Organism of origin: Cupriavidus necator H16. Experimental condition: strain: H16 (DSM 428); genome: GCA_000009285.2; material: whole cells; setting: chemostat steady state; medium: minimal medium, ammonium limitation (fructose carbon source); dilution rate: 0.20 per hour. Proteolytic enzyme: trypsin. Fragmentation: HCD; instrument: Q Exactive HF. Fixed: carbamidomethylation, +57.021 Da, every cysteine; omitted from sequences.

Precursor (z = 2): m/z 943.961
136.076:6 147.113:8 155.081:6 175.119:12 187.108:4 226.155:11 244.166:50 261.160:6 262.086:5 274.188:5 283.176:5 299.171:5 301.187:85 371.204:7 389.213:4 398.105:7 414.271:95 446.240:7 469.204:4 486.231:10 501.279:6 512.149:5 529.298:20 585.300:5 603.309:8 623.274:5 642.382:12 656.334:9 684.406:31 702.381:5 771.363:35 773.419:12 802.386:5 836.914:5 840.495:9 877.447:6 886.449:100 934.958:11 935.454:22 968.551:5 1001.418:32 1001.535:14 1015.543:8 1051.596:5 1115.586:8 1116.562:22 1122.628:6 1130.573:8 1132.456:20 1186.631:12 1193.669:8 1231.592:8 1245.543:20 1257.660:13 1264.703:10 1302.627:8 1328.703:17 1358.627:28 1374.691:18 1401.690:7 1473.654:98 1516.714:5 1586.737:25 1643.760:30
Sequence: DVRDVADDDMILDIGPK (firm)
Modified residues: none; Chemical formula: C79H131N21O30S; Calculated mass: 1885.9091 Da; Explained intensity: 76%; Bond coverage: 16 of 16; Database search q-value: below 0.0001; Protein: Phosphoglycerate kinase, plasmid (cbbKP, P50320); Protein positions: 298-314; Protein's organism: Cupriavidus necator
Labelled peaks:
136.076 6 unassigned
147.113 8 y1
155.081 6 int(GP)
175.119 12 unassigned
187.108 4 a2
226.155 11 y2-H2O
244.166 50 y2
261.160 6 unassigned
262.086 5 unassigned
274.188 5 unassigned
283.176 5 y3-H2O
299.171 5 unassigned
301.187 85 y3
371.204 7 b3
389.213 4 unassigned
398.105 7 unassigned
414.271 95 y4
446.240 7 unassigned
469.204 4 b4-NH3
486.231 10 b4
501.279 6 unassigned
512.149 5 unassigned
529.298 20 y5
585.300 5 b5
603.309 8 unassigned
623.274 5 b11 2+
642.382 12 y6
656.334 9 b6
684.406 31 unassigned
702.381 5 unassigned
771.363 35 b7
773.419 12 unassigned
802.386 5 unassigned
836.914 5 y15 2+
840.495 9 unassigned
877.447 6 y16-H2O 2+
886.449 100 y16 2+
934.958 11 precursor-H2O 2+
935.454 22 precursor-NH3 2+
968.551 5 unassigned
1001.418 32 b9
1001.535 14 y9
1015.543 8 unassigned
1051.596 5 unassigned
1115.586 8 unassigned
1116.562 22 y10
1122.628 6 unassigned
1130.573 8 unassigned
1132.456 20 b10
1186.631 12 unassigned
1193.669 8 unassigned
1231.592 8 y11
1245.543 20 b11
1257.660 13 unassigned
1264.703 10 unassigned
1302.627 8 y12
1328.703 17 unassigned
1358.627 28 b12
1374.691 18 unassigned
1401.690 7 y13
1473.654 98 b13
1516.714 5 y14
1586.737 25 b14
1643.760 30 b15